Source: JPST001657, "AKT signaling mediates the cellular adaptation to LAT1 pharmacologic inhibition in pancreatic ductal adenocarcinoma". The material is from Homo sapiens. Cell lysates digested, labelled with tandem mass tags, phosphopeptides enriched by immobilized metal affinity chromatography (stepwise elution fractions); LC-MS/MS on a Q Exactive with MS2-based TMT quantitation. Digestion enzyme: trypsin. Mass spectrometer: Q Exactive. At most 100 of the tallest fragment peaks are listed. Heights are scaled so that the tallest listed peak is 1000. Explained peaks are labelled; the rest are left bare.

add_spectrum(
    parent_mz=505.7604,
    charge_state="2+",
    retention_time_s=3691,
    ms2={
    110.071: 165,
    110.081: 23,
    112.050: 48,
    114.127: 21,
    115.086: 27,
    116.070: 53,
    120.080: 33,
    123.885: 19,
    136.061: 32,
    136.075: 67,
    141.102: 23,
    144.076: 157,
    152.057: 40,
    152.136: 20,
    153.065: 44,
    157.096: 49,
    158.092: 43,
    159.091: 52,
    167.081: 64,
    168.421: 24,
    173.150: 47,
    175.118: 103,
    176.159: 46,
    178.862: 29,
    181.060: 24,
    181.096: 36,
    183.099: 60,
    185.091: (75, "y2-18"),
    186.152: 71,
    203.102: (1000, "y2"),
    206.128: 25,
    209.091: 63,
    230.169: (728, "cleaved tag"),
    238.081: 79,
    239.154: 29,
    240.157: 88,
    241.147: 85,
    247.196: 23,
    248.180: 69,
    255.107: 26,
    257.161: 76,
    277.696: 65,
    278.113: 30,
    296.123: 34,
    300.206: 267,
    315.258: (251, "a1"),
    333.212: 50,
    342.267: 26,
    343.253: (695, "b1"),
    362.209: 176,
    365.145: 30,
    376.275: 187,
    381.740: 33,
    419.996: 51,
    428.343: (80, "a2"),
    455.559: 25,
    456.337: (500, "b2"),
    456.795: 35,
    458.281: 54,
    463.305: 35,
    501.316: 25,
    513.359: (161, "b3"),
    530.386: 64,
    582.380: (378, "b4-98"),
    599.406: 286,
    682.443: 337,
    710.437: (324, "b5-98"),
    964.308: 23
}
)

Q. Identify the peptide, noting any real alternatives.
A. [+229.1629]-LLGS[+79.9663]QPS
How sure: 99%